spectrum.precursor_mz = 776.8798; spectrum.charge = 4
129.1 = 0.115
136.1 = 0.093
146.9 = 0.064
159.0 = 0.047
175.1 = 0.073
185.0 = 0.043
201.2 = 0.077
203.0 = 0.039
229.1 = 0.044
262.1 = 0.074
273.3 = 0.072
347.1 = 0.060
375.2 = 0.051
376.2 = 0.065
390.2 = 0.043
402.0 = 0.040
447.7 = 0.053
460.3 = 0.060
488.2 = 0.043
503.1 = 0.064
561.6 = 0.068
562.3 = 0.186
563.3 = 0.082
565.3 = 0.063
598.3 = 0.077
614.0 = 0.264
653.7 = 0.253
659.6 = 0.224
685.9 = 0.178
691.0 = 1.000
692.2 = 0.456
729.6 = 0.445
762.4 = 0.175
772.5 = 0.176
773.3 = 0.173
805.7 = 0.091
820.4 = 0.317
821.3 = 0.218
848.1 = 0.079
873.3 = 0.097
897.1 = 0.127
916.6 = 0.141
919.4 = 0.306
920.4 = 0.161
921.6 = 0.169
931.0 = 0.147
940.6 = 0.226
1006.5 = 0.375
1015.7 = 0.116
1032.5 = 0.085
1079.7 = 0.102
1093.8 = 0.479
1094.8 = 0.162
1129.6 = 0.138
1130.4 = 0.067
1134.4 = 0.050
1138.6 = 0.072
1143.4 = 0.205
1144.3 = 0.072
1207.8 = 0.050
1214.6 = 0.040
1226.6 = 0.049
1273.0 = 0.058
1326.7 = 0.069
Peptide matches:
- DDKEYQEYLKRPPESPPIVEEWNSR [99%]
Mods: none; Elemental formula: C138H206N36O46; Calculated monoisotopic mass: 3103.4887 Da; Mass error: +0.5 ppm; Backbone bonds with an ion: 13 of 24; Protein: RNA guanine-N7 methyltransferase activating subunit (Ramac, Q9CQY2); Position in protein: 22-46; Species: Mus musculus; Neutral mass: 3103.490 Da
Marked peaks: 136.1 = Imm-Y, 159.0 = Imm-W, 175.1 = y1, 203.0 = a2, 262.1 = y2, 376.2 = y3, 390.2 = b6++, 488.2 = b4, 562.3 = y4, 563.3 = y4 isotope, 565.3 = y9++, 614.0 = y10++, 659.6 = b16+++, 729.6 = b18+++, 772.5 = prec-H2O++++, 805.7 = b20+++, 820.4 = y6, 873.3 = y21+++, 897.1 = y15++, 919.4 = y7, 920.4 = y7 isotope, 931.0 = b15-H2O++, 1032.5 = y8, 1093.8 = b18++, 1129.6 = y9, 1130.4 = y9 isotope, 1143.4 = b19++, 1207.8 = b20++, 1226.6 = y10

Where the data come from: Taxon: Mus musculus. Sample conditions: strain: C57BL/6; material: jejunum enterocytes. Enzymatic digestion was performed using trypsin. For these spectra the fragmentation method was HCD. The fragment scans are low resolution (about ±0.5 m/z).